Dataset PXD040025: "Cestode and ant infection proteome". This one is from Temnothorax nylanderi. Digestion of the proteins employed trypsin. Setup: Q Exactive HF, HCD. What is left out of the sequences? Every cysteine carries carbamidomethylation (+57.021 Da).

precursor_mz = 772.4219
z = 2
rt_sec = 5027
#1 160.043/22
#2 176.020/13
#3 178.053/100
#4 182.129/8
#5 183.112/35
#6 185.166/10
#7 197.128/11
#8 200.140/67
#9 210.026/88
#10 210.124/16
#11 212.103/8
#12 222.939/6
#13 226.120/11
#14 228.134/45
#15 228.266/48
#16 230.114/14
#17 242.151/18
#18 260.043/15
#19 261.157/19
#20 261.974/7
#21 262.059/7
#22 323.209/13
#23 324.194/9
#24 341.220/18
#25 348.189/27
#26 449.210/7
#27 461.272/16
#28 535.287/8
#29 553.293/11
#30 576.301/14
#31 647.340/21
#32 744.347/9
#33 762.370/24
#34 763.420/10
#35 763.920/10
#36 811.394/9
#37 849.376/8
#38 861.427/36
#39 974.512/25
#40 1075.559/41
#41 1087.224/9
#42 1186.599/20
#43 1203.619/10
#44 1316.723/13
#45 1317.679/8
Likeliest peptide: QVLQTLVDADLSNK
Chance of being right: 99%
Other possibilities: none found
Formula: C66H114N18O24; Backbone bonds with an ion: 11 of 13; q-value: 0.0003; Precursor neutral mass: 1542.829 Da
Fragment annotation:
mz,ion
200.140,a2+
228.134,b2+
1075.559,y10+
861.427,y8+
348.189,y3+
974.512,y9+
762.370,y7+
647.340,y6+
1186.599,y11-NH3+
261.157,y2+
341.220,b3+
242.151,internal LQ
461.272,y4+
210.124,b2-H2O+
230.114,internal QT
576.301,y5+
323.209,b3-H2O+
1316.723,y12+
553.293,b5-NH3+
763.920,prec-NH3++
763.420,prec-H2O++
1203.619,y11+
324.194,b3-NH3+
744.347,y7-H2O+
212.103,internal QT-H2O